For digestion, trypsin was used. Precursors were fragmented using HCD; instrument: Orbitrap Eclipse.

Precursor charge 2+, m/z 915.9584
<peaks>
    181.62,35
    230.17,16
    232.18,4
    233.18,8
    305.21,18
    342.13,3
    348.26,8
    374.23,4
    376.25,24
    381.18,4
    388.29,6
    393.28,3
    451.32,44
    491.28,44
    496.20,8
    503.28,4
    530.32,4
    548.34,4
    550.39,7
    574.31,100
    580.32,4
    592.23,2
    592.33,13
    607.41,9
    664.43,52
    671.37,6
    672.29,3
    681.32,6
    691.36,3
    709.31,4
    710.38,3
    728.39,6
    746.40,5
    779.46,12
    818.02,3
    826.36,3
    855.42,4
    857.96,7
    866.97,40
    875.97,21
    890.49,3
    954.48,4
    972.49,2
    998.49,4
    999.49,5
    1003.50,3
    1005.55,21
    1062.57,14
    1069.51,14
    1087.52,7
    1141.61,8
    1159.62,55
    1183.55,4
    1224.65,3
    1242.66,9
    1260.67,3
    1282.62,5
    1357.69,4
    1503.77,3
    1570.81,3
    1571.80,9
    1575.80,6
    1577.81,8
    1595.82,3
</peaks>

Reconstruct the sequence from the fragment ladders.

For the precursor at m/z 915.9584 in charge state 2+, the neutral mass is 1829.902 Da.

y series (read from the C-terminus; start 19.018, water plus a proton):
y1 451.32: +432.30 = K(+304.21)
y2 550.39: +99.07 = V
y3 607.41: +57.02 = G
y4 664.43: +57.02 = G
y5 779.46: +115.03 = D
y7 1005.55: +226.09 = a gap that fits E + P (order open)
y8 1062.57: +57.02 = G
y9 1159.62: +97.05 = P
The gap from the last y ion to the whole peptide (MH+) is 671.29, which corresponds to residues left unassigned

With a proton (1.007) as the starting point, the b ladder from the N-terminus reads:
b1 376.25: +375.24 = A with the terminal +304.21
b2 491.28: +115.03 = D
b3 672.29: +181.01 = T(+79.97)
b5 826.36: +154.07 = a gap that fits G + P (order open)

Together the steps give (+304.21)-ADT(+79.97)PG<226.09>DGGVK(+304.21), with each open stretch written as its mass.

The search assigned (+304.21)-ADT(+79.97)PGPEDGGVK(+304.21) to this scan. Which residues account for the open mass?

The gap of 226.09 is PE, calculated 226.095.
Its calculated mass is 1829.906 Da, and the precursor gives 1829.902.

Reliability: 99%
Identified fragments:
y1: 451.32
y2: 550.39
y3: 607.41
y4: 664.43
y5: 779.46
y7: 1005.55
y7(2+): 503.28
y8: 1062.57
y9: 1159.62
y9(2+): 580.32
b1: 376.25
b2: 491.28
b3: 672.29
b5: 826.36
y6-H2O: 890.49
y9-H2O: 1141.61
y10-H3PO4: 1242.66
y11-H3PO4: 1357.69
b3-H3PO4: 574.31
b4-H3PO4: 671.37
b5-H3PO4: 728.39
b7-H3PO4: 954.48
b8-H3PO4: 1069.51
b10-H3PO4: 1183.55
b11-H3PO4: 1282.62
a1: 348.26
precursor-H3PO4(2+): 866.97
internal-PED: 342.13
internal-PGPE: 381.18
internal-PGPED: 496.20
whole tag: 305.21